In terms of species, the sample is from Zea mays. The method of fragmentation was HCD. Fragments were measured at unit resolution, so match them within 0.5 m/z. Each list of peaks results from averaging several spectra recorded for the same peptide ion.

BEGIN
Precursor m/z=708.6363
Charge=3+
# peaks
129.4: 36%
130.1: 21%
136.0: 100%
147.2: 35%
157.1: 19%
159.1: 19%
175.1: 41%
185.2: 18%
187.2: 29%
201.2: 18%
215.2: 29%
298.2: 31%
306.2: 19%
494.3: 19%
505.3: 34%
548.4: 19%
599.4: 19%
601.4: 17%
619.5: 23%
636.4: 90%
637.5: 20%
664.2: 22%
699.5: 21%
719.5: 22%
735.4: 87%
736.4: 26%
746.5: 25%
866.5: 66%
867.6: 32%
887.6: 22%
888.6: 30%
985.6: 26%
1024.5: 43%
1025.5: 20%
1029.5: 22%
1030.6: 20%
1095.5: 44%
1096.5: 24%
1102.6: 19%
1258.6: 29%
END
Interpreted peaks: 175.1 = y1 +R | 306.2 = y2 +M | 505.3 = y4 +QA | 636.4 = y5 +M | 735.4 = y6 +V | 866.5 = y7 +M | 1029.5 = y8 +Y | 746.5 = b7 | 1024.5 = b9 +YD | 1095.5 = b10 +A | 548.4 = b10^2 | 1258.6 = b11 +Y | 157.1 = y1-18 | 599.4 = y10-18^2 | 136.0 = imm(Y) | 637.5 = y5 M+1 | 736.4 = y6 M+1 | 867.6 = y7 M+1 | 1025.5 = b9 M+1 | 1096.5 = b10 M+1
Putative peptide: DNRDGSTYDAYMVMQAMR (almost certain, 99%)
Mods: none
Chemical formula: C86H134N26O31S3
Calculated mass: 2122.8870 Da